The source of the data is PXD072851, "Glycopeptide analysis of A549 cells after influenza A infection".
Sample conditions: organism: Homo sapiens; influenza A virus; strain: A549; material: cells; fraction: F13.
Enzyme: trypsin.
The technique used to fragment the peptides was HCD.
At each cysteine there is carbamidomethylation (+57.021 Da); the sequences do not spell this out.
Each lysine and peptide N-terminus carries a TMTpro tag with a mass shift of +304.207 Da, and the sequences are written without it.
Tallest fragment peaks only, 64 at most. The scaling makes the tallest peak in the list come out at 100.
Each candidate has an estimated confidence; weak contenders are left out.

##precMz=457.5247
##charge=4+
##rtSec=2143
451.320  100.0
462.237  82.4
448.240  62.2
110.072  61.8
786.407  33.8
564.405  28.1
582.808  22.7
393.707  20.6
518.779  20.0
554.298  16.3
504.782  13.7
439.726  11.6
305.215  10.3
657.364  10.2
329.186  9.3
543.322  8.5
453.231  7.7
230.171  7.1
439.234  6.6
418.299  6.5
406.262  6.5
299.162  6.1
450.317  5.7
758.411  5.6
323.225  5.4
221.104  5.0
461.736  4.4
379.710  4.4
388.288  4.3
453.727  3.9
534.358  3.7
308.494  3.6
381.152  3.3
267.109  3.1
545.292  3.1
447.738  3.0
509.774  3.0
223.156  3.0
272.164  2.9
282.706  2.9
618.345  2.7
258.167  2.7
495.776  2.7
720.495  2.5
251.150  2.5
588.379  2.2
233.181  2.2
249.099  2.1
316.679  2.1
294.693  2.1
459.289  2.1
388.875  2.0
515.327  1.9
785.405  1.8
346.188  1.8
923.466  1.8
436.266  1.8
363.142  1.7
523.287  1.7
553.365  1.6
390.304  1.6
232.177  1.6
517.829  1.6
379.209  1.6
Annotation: 451.320: y1 +K; 564.405: y2 +L; 282.706: y2^2; 720.495: y4 +GV; 406.262: b1 +T; 543.322: b2 +H; 272.164: b2^2; 657.364: b3 +N; 329.186: b3^2; 786.407: b4 +E; 393.707: b4^2; 923.466: b5 +H; 462.237: b5^2; 308.494: b5^3; 518.779: b6^2 +L; 346.188: b6^3; 554.298: b7^2 +A; 582.808: b8^2 +G; 388.875: b8^3; 453.231: b5-H2O^2; 453.727: b5-NH3^2; 509.774: b6-H2O^2; 545.292: b7-H2O^2; 515.327: a2; 758.411: a4; 223.156: internal HL-CO; 249.099: internal EH-H2O; 251.150: internal HL; 267.109: internal EH; 363.142: internal HNE-H2O; 379.209: internal HLAG; 381.152: internal HNE; 110.072: imm H; 305.215: whole tag
Best match: THNEHLAGVLK
Chance of being right: 99%
Elemental formula: C69[13C]14H137N19[15N]4O22 | Precursor error: +2.0 ppm | Explained intensity: 73% | Bonds covered: 10 of 10 | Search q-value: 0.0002 | Protein: Transcription initiation factor IIE subunit beta (GTF2E2, P29084) | Residues: 272-282 | Protein's organism: Homo sapiens | Measured neutral mass: 1826.070 Da | Stretches of unproven order: none